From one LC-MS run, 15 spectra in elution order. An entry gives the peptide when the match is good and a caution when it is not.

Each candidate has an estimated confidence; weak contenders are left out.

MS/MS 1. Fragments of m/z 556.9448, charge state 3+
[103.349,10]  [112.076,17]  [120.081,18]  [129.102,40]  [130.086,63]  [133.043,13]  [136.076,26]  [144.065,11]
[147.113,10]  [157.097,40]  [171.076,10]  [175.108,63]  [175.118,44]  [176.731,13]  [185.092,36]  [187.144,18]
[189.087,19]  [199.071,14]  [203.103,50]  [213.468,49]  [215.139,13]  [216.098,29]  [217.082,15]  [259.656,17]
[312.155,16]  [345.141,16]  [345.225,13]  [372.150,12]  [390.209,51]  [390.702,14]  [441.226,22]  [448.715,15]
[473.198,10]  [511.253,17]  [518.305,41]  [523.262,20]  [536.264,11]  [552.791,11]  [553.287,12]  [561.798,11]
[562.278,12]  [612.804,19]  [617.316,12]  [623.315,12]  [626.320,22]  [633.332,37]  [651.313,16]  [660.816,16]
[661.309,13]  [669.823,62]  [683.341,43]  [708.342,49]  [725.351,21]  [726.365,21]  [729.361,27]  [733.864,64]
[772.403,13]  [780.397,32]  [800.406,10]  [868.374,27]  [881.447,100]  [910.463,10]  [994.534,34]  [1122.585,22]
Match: TTTNEQITFN(+0.98)KGSAR (very strong)
Species: Stylophora pistillata | Measured neutral mass: 1667.813 Da
Peaks accounted for: 881.447 = y8; 733.864 = y13(2+); 175.108 = a2; 390.209 = y4; 203.103 = b2; 175.118 = y1; 683.341 = y12(2+); 518.305 = y5; 633.332 = y6; 185.092 = b2-H2O; 994.534 = y9; 780.397 = y7; 216.098 = internal TN; 441.226 = y8(2+); 626.320 = y11(2+); 1122.585 = y10; 725.351 = y13-NH3(2+); 523.262 = y14(3+); 120.081 = immonium F; 187.144 = internal IT-CO; 259.656 = y5(2+); 345.141 = internal TNE; 390.702 = y7(2+); 215.139 = internal IT; 553.287 = y10-NH3(2+); 372.150 = internal NEQ; 617.316 = y11-H2O(2+); 561.798 = y10(2+); 552.791 = y10-H2O(2+); 473.198 = internal TNEQ

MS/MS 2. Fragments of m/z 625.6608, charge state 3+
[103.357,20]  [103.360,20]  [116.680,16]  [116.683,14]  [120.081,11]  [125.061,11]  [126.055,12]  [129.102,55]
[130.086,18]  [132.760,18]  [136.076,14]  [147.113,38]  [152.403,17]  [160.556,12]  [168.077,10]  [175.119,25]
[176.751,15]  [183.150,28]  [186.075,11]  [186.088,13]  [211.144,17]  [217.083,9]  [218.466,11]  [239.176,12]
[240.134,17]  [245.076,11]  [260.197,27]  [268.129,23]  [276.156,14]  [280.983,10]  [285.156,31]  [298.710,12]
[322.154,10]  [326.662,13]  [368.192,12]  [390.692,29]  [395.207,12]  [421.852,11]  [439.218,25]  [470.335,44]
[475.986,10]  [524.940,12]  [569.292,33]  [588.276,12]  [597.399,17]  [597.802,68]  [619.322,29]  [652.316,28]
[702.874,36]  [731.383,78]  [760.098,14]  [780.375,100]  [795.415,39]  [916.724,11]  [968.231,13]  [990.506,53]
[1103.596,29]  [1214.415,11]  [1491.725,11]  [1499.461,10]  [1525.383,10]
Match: QGVQGPIGPQGSPGPRGER via the M+1 peak (strong)
Species: Stylophora pistillata | Measured neutral mass: 1873.961 Da (M+1 peak)
Peaks accounted for: 731.383 = y15(2+); 597.802 = y12(2+); 795.415 = y16(2+); 702.874 = y14(2+); 569.292 = y11(2+); 285.156 = b3; 619.322 = p-H2O(3+); 175.119 = y1; 268.129 = b3-NH3; 186.088 = b2; 395.207 = b4-H2O; 168.077 = b2-H2O

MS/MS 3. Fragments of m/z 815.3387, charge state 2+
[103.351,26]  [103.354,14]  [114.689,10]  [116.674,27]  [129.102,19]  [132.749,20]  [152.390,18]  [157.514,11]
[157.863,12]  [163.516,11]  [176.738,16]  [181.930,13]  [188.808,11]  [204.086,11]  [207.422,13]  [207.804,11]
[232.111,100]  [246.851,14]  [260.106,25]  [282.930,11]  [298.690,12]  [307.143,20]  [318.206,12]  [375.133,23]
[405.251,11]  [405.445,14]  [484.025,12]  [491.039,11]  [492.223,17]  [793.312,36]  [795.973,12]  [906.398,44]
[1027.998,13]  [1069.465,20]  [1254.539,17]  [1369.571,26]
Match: C(+57.02)VDGQYLADDGQC(+57.02)K via the M+1 peak (very strong)
Species: Stylophora pistillata | Measured neutral mass: 1628.663 Da (M+1 peak)
Peaks accounted for: 232.111 = a2; 906.398 = y8; 793.312 = y7; 1369.571 = y12; 260.106 = b2; 375.133 = b3; 1069.465 = y9; 307.143 = y2; 129.102 = y1-H2O; 492.223 = y4; 1254.539 = y11

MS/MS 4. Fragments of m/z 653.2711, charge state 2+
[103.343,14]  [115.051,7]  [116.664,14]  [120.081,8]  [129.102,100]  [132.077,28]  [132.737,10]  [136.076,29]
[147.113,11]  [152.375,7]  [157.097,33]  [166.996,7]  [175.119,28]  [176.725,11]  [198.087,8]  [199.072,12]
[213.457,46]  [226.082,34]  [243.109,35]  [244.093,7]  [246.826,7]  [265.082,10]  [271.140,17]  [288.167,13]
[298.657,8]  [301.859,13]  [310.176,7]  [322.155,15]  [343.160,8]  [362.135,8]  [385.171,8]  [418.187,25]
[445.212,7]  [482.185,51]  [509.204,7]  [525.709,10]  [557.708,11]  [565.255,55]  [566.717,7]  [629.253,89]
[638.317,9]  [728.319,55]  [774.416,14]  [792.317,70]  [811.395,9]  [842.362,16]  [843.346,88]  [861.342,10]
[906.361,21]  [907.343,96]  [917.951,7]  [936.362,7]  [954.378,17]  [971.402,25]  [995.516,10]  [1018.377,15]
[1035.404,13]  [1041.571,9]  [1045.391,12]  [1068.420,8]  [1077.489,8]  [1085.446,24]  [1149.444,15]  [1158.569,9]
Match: GVNQN(+0.98)YFC(+57.02)M(+15.99)R (strong)
Species: Stylophora pistillata | Measured neutral mass: 1304.528 Da
Peaks accounted for: 129.102 = a2; 907.343 = y6; 629.253 = y4; 843.346 = y6-CH4SO; 792.317 = y5; 565.255 = y4-CH4SO; 728.319 = y5-CH4SO; 482.185 = y3; 243.109 = internal NQ; 157.097 = b2; 136.076 = immonium Y; 175.119 = y1; 418.187 = y3-CH4SO; 971.402 = y7-CH4SO; 1085.446 = y8-CH4SO; 271.140 = b3; 1018.377 = y7-NH3; 1149.444 = y8; 322.155 = y2; 1035.404 = y7; 120.081 = immonium F; 244.093 = internal QN(+0.98); 566.717 = y8-NH3(2+)

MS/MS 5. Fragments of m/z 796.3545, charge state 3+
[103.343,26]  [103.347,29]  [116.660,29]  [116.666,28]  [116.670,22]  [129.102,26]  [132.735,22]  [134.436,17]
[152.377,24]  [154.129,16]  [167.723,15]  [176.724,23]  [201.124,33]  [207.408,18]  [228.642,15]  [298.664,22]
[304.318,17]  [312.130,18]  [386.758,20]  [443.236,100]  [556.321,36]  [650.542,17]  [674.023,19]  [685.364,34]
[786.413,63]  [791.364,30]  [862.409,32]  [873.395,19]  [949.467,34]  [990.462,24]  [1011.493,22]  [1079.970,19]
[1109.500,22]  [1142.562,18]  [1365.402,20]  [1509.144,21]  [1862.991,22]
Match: DLTSRW(+31.99)AQQC(+57.02)C(+57.02)YTEIPGGGR (strong)
Species: Stylophora pistillata | Measured neutral mass: 2386.042 Da
Peaks accounted for: 443.236 = y5; 786.413 = y8; 556.321 = y6; 949.467 = y9; 685.364 = y7; 201.124 = a2; 862.409 = b7; 791.364 = b6; 990.462 = b8; 1109.500 = y10; 1079.970 = y18(2+)

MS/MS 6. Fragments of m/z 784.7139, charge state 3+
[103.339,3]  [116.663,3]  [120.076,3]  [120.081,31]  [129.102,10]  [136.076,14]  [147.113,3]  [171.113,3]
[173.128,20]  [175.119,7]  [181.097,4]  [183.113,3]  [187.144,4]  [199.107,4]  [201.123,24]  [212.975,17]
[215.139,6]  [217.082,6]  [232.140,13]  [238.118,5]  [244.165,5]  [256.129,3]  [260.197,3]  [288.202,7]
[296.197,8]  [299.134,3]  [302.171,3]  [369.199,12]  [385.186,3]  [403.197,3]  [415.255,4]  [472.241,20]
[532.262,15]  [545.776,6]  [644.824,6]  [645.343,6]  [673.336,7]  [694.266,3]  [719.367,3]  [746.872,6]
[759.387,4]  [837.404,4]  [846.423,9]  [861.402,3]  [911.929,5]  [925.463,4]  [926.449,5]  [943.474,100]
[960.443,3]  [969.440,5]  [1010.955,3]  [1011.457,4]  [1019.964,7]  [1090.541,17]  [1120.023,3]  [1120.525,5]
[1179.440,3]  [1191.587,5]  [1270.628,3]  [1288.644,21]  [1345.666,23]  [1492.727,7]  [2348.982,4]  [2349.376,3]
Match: ISITDTNN(+0.98)FGPTFPSNLYHGR (weak); ISITDTN(+0.98)NFGPTFPSNLYHGR (weak)
Same sequence; the site is what is uncertain.
Species: Stylophora pistillata | Measured neutral mass: 2351.120 Da
Peaks accounted for (top candidate): 943.474 = y8; 120.081 = immonium F; 201.123 = b2; 1345.666 = y12; 1288.644 = y11; 173.128 = a2; 472.241 = y8(2+); 1090.541 = y9; 532.262 = y4; 136.076 = immonium Y; 232.140 = y2; 369.199 = y3; 846.423 = y7; 296.197 = b3-H2O; 175.119 = y1; 1019.964 = y18(2+); 1492.727 = y13; 673.336 = y12(2+); 645.343 = y5; 215.139 = internal IT; 217.082 = internal TD; 746.872 = y13(2+); 545.776 = y9(2+); 644.824 = y11(2+); 969.440 = y17(2+); 911.929 = y16(2+); 238.118 = internal GPT-H2O; 1120.525 = y20(2+)+i; 1191.587 = y10; 926.449 = y8-NH3; 187.144 = internal IT-CO; 759.387 = y6; 181.097 = internal PT-H2O; 415.255 = b4; 1011.457 = y18-NH3(2+); 925.463 = y8-H2O; 199.107 = internal PT; 299.134 = internal PSN; 1270.628 = y11-H2O; 302.171 = internal SIT; 256.129 = internal GPT; 1120.023 = y20(2+); 861.402 = y15(2+); 171.113 = internal PT-CO; 1010.955 = y18-H2O(2+); 183.113 = b2-H2O; 960.443 = y17-H2O(2+); 403.197 = internal FGPT

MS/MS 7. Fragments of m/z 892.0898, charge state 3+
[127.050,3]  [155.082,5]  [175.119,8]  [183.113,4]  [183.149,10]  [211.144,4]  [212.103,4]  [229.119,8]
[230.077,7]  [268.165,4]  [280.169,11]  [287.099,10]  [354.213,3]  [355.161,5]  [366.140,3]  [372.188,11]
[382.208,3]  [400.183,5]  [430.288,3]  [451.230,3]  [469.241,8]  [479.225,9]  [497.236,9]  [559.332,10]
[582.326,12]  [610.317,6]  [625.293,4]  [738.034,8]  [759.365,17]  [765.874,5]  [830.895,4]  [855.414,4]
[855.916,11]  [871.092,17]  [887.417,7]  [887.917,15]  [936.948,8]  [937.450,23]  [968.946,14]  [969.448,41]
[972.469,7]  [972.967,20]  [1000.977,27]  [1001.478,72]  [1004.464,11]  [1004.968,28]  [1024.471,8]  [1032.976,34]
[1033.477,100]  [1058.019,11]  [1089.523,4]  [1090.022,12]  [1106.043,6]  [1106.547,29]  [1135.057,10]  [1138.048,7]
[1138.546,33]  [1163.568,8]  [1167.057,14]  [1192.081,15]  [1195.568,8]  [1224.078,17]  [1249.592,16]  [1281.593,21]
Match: LN(+0.98)GGGPLGAYNENYM(+15.99)AFTLDEVRR (moderate)
Measured neutral mass: 2673.248 Da
Peaks accounted for: 1032.976 = y17(2+); 1000.977 = y17-CH4SO(2+); 968.946 = y15(2+); 582.326 = a7; 1004.464 = y16(2+); 280.169 = y4(2+); 372.188 = a5; 559.332 = y4; 497.236 = b6; 479.225 = b6-H2O; 175.119 = y1; 1024.471 = y17-NH3(2+); 936.948 = y15-CH4SO(2+); 469.241 = a6; 229.119 = b2; 972.469 = y16-CH4SO(2+); 1138.048 = y19(2+); 887.417 = y14(2+); 1106.043 = y19-CH4SO(2+); 610.317 = b7; 400.183 = b5; 765.874 = y12(2+); 855.414 = y14-CH4SO(2+); 1089.523 = y18(2+); 430.288 = y3

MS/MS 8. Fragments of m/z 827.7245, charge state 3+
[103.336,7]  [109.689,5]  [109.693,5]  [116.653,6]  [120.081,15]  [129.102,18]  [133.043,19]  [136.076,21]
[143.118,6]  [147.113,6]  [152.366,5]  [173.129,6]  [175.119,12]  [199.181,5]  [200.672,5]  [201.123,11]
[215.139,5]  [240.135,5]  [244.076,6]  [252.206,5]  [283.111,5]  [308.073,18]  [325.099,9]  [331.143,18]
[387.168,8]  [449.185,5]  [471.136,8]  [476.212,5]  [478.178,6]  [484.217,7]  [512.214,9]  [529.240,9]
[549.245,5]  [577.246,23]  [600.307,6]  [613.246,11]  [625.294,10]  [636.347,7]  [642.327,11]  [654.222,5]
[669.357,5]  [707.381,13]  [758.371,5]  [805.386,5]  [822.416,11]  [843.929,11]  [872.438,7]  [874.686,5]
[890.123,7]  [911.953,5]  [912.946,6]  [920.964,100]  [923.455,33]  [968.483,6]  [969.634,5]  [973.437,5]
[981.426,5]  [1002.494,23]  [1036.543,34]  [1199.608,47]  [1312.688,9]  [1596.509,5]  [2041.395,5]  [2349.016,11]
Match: GLC(+57.02)MYPGPYN(+0.98)KYITDAGFKER (strong)
Species: Stylophora pistillata | Measured neutral mass: 2480.152 Da
Peaks accounted for: 1199.608 = y10; 1036.543 = y9; 923.455 = y8; 136.076 = immonium Y; 133.043 = immonium C(cam); 331.143 = b3; 120.081 = immonium F; 707.381 = y6; 175.119 = y1; 822.416 = y7; 636.347 = y5; 143.118 = a2; 600.307 = y10(2+); 805.386 = y7-NH3; 449.185 = internal MYPG

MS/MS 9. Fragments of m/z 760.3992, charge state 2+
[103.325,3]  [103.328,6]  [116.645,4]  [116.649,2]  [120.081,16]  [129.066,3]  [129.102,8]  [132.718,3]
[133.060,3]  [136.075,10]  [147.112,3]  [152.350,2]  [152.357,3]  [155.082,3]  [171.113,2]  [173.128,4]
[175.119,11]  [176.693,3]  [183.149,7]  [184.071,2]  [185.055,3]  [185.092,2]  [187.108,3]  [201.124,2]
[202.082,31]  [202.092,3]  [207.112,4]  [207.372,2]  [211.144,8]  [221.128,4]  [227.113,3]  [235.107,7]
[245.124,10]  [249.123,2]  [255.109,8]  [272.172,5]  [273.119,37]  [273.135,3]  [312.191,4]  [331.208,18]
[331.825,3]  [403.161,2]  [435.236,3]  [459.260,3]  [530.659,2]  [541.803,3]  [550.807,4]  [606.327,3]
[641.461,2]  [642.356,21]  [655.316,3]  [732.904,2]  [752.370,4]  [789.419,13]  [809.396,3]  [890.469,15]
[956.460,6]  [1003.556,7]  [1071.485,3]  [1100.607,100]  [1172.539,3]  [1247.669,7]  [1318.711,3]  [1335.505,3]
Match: NSAFPLTFPVDK(+27.99)R (strong)
Species: Stylophora pistillata | Measured neutral mass: 1518.784 Da
Peaks accounted for: 1100.607 = y9; 273.119 = b3; 202.082 = b2; 642.356 = y5; 331.208 = y2; 120.081 = immonium F; 890.469 = y7; 789.419 = y6; 175.119 = y1; 245.124 = a3; 211.144 = internal PL; 255.109 = b3-H2O; 1003.556 = y8; 1247.669 = y10; 183.149 = internal PL-CO; 312.191 = internal PLT; 550.807 = y9(2+); 221.128 = internal TF-CO; 185.055 = b2-NH3; 459.260 = internal FPLT; 1318.711 = y11; 541.803 = y9-H2O(2+); 403.161 = b4-NH3; 249.123 = internal TF; 184.071 = b2-H2O

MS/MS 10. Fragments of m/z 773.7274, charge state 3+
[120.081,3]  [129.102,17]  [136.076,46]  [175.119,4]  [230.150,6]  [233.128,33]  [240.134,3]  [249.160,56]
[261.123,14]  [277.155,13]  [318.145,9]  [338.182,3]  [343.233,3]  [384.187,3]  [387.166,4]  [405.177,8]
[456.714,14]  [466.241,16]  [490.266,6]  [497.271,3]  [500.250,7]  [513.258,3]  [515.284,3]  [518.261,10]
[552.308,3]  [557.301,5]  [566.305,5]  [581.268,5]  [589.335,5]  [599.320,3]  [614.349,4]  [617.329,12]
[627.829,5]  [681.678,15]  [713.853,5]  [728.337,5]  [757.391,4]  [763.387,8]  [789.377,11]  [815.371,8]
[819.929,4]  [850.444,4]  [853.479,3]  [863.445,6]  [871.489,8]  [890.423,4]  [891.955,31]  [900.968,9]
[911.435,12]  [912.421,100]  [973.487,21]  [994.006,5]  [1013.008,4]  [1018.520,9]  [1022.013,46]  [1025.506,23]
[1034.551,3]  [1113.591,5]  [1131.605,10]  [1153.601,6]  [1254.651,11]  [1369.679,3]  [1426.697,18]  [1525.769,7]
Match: LYPYGSLVGDTKLPSFN(+0.98)QYR (very strong)
Species: Stylophora pistillata | Measured neutral mass: 2318.160 Da
Peaks accounted for: 912.421 = y7; 249.160 = a2; 1022.013 = y18(2+); 136.076 = immonium Y; 233.128 = internal YP-CO; 891.955 = y16(2+); 1025.506 = y8; 973.487 = y17(2+); 1426.697 = y12; 466.241 = y3; 681.678 = y18(3+); 456.714 = y7(2+); 261.123 = internal YP; 277.155 = b2; 617.329 = internal PYGSLV; 1254.651 = y10; 518.261 = internal PYGSL; 318.145 = internal PYG; 763.387 = y13(2+); 405.177 = internal PYGS; 815.371 = y6; 1525.769 = y13; 230.150 = internal TK; 863.445 = y15(2+); 1153.601 = y9; 728.337 = y5; 713.853 = y12(2+); 627.829 = y10(2+); 581.268 = y4; 175.119 = y1; 819.929 = y14(2+); 1013.008 = y18-H2O(2+); 343.233 = internal TKL; 1369.679 = y11; 338.182 = y2; 513.258 = y8(2+); 120.081 = immonium F

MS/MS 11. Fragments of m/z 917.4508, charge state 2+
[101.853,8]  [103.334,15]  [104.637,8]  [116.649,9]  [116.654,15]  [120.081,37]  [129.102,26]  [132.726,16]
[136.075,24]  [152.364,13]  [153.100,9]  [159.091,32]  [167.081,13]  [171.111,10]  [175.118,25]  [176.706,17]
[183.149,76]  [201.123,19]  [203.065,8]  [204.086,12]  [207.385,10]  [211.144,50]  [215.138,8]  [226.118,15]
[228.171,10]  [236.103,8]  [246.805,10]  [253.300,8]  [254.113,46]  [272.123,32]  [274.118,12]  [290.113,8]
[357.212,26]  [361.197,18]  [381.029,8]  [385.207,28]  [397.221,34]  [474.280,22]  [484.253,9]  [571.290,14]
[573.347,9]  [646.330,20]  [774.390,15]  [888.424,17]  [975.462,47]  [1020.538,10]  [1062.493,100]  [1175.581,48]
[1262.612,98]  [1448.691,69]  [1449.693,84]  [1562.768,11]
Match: SSPIWSLSSNQGDIWR via the M+1 peak (very strong)
Species: Stylophora pistillata | Measured neutral mass: 1832.887 Da (M+1 peak)
Peaks accounted for: 1062.493 = y9; 1262.612 = y11; 1449.693 = y12+i; 183.149 = internal PI-CO; 1448.691 = y12; 211.144 = internal PI; 1175.581 = y10; 975.462 = y8; 254.113 = b3-H2O; 397.221 = internal PIW; 272.123 = b3; 159.091 = immonium W; 385.207 = b4; 357.212 = a4; 175.118 = y1; 474.280 = y3; 646.330 = y5; 201.123 = internal SL; 361.197 = y2; 888.424 = y7; 774.390 = y6; 571.290 = b5; 274.118 = internal WS; 484.253 = internal SPIW

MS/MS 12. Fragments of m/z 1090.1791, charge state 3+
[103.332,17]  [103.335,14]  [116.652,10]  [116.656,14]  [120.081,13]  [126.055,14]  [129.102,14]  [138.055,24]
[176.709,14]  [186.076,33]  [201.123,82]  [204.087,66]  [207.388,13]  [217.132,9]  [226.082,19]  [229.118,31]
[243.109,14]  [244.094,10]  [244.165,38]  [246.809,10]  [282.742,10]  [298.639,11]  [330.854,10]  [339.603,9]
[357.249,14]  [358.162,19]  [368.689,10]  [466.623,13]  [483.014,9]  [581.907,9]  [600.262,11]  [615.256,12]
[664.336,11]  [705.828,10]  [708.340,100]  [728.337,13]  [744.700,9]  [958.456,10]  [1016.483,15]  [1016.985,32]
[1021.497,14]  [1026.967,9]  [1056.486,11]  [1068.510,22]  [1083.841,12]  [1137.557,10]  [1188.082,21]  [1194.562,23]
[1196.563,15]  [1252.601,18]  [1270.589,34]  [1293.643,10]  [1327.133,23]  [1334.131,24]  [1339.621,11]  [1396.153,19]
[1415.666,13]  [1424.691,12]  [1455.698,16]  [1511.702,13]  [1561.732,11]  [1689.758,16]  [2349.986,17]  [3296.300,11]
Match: TAGTM(+15.99)HIGYYDLELGVDPERFVPPREC(+57.02)E via the M+1 peak (weak)
Measured neutral mass: 3267.515 Da (M+1 peak)
Peaks accounted for: 708.340 = y11(2+); 1270.589 = y21(2+); 1327.133 = y22(2+); 1068.510 = p-CH4SO(3+); 358.162 = internal DLE; 1021.497 = y17(2+); 120.081 = immonium F; 1415.666 = y11; 728.337 = b7; 1083.841 = p-H2O(3+); 615.256 = b6; 664.336 = b7-CH4SO

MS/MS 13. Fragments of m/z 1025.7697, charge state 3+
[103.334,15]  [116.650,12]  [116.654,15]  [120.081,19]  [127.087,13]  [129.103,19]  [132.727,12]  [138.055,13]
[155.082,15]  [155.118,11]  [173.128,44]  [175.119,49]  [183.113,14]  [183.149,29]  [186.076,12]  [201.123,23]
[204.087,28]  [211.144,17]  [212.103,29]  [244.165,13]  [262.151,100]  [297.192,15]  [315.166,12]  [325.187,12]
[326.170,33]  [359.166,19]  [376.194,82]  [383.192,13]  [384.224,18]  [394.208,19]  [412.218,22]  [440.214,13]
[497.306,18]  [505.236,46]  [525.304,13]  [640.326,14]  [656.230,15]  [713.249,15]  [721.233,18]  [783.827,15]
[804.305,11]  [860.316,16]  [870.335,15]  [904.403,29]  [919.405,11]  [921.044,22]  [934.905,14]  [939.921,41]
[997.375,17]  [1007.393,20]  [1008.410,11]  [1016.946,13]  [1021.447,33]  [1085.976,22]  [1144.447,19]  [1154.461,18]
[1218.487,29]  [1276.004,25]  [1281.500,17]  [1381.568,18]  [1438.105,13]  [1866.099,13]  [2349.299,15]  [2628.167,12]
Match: LSGGPLDC(+57.02)DEYALQQFHFHFGC(+47.98)ENSR (strong)
Species: Stylophora pistillata | Measured neutral mass: 3074.287 Da
Peaks accounted for: 262.151 = y2; 376.194 = y3; 175.119 = y1; 505.236 = y4; 173.128 = a2; 326.170 = internal PLD; 183.149 = internal PL-CO; 1218.487 = y19(2+); 212.103 = internal GGP; 1276.004 = y20(2+); 201.123 = b2; 412.218 = b5; 359.166 = y3-NH3; 120.081 = immonium F; 394.208 = b5-H2O; 1144.447 = y9; 384.224 = a5; 497.306 = a6; 211.144 = internal PL; 997.375 = y8; 1281.500 = y10; 860.316 = y7; 713.249 = y6; 155.082 = internal GP; 656.230 = y5; 640.326 = b7; 934.905 = y15(2+); 183.113 = b2-H2O; 525.304 = b6; 127.087 = internal GP-CO; 383.192 = internal GPLD; 1438.105 = y24(2+); 315.166 = b4; 325.187 = internal GGPL

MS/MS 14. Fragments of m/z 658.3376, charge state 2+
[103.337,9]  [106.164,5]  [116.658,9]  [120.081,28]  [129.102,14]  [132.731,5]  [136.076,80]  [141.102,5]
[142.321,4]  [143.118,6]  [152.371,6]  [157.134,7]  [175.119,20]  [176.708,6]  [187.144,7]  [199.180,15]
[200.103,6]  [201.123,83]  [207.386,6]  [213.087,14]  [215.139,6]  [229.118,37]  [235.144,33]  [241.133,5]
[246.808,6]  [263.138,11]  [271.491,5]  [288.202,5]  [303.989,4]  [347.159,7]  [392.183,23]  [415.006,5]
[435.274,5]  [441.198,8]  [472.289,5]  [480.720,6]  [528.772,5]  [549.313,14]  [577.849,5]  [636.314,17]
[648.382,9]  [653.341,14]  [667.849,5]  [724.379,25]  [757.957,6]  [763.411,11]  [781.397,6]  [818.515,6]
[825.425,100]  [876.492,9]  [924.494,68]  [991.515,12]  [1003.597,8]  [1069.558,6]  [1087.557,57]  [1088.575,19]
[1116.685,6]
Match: DIYVTAW(+31.99)FLR (strong)
Species: Stylophora pistillata | Measured neutral mass: 1314.661 Da
Peaks accounted for: 825.425 = y6; 201.123 = a2; 136.076 = immonium Y; 924.494 = y7; 1087.557 = y8; 229.118 = b2; 235.144 = internal YV-CO; 120.081 = immonium F; 724.379 = y5; 392.183 = b3; 175.119 = y1; 636.314 = y4-NH3; 653.341 = y4; 263.138 = internal YV; 435.274 = y3; 288.202 = y2

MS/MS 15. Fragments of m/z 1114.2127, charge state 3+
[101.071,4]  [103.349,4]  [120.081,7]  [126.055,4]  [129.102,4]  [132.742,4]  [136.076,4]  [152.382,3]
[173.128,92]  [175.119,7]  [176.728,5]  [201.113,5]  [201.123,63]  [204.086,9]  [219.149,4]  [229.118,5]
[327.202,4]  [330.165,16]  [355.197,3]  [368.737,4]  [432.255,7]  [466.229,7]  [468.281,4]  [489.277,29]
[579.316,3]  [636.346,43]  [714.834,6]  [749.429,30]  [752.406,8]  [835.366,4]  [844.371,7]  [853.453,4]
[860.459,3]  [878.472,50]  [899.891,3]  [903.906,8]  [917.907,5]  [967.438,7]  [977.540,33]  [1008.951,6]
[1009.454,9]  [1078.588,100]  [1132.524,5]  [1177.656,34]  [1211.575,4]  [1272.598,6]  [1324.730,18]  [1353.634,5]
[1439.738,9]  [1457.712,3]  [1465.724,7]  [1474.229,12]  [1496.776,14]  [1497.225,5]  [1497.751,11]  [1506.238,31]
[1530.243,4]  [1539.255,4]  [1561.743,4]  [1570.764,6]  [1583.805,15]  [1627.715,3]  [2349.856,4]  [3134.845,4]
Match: TVEPSGLLFHTQM(+15.99)GGGQ(+0.98)SGDFVTVELFGGSLR (weak); TVEPSGLLFHTQ(+0.98)M(+15.99)GGGQSGDFVTVELFGGSLR (very weak)
Same sequence; the site is what is uncertain.
Species: Stylophora pistillata | Measured neutral mass: 3339.616 Da
Peaks accounted for (top candidate): 1078.588 = y10; 173.128 = a2; 201.123 = b2; 878.472 = y8; 636.346 = y6; 1177.656 = y11; 977.540 = y9; 1506.238 = y29(2+); 749.429 = y7; 489.277 = y5; 1324.730 = y12; 330.165 = b3; 1583.805 = y15; 1496.776 = y14; 1474.229 = y29-CH4SO(2+); 1009.454 = b20(2+)+i; 120.081 = immonium F; 175.119 = y1; 432.255 = y4; 1570.764 = y30(2+); 1272.598 = y24(2+); 1008.951 = b20(2+); 1497.225 = y29-H2O(2+); 229.118 = internal VE; 468.281 = internal PSGLL; 1561.743 = y30-H2O(2+); 101.071 = immonium Q; 1457.712 = b13; 355.197 = internal PSGL; 860.459 = y8-H2O

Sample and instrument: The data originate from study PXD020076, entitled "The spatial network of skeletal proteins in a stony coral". The material is from Stylophora pistillata. Experimental condition: material: skeleton (cleaned skeletal powder); treatment: BS3 cross-linking; extract: EDTA-soluble skeletal organic matrix. Digestion was done with trypsin. Instrument | Q Exactive HF.